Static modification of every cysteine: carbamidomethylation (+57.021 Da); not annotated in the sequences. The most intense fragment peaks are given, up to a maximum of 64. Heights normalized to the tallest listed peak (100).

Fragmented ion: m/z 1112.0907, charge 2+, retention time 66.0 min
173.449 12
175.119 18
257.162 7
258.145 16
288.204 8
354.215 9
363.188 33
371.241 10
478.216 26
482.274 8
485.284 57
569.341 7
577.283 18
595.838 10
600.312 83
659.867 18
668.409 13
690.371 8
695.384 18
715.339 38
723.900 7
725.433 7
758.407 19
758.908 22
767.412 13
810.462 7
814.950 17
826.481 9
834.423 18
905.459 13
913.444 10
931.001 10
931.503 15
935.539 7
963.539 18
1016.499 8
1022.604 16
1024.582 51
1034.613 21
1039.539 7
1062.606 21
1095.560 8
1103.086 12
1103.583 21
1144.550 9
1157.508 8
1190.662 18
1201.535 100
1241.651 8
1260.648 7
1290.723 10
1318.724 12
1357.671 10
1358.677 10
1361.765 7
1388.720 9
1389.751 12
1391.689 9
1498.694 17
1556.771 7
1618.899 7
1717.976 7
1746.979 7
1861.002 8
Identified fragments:
- 363.19: y3+ +SEK
- 478.22: y4+ +D
- 577.28: y5+ +V
- 690.37: y6+ +L
- 834.42: y8+ +GS
- 905.46: y9+ +A
- 1260.65: y12+ +VQQ
- 569.34: b5+
- 668.41: b6+ +V
- 725.43: b7+ +G
- 826.48: b8+ +T
- 963.54: b9+ +H
- 1062.61: b10+ +V
- 1190.66: b11+ +Q
- 595.84: b11++
- 1318.72: b12+ +Q
- 659.87: b12++
- 1389.75: b13+ +A
- 695.38: b13++
- 723.90: b14++ +G
- 767.41: b15++ +S
- 1861.00: b18+ +LVD
- 931.00: b18++
- 258.15: y2-H2O+
- 1016.50: y10-NH3+
- 1144.55: y11-NH3+
- 758.41: b15-H2O++
- 758.91: b15-NH3++
- 814.95: b16-H2O++
- 935.54: a9+
- 1034.61: a10+
- 1290.72: a12+
- 1361.77: a13+
- 1103.09: p-H2O++
- 1103.58: p-NH3++
- 931.50: b18++ iso1
Candidates, best first:
1. ALREVVGTHVQQAGSLVDSEK: 99%
PTMs: none
Precursor error: +0.6 ppm
Explained intensity: 48%
Cleavages seen: 14 of 20
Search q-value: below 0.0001
Protein match: Alanine--tRNA ligase (alaS, D5RBP3)
Measured neutral mass: 2222.167 Da
Order not fixed by the main ion series: A1-V5, S19-K21

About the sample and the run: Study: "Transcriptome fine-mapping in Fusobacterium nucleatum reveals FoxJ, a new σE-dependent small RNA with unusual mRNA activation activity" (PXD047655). Species: Fusobacterium nucleatum subsp. nucleatum ATCC 23726. Experimental condition: strain: ATCC 23726; material: cells; genome: NZ_CP028109.1. The sample was digested using trypsin. Recorded with HCD fragmentation (instrument: Orbitrap Fusion).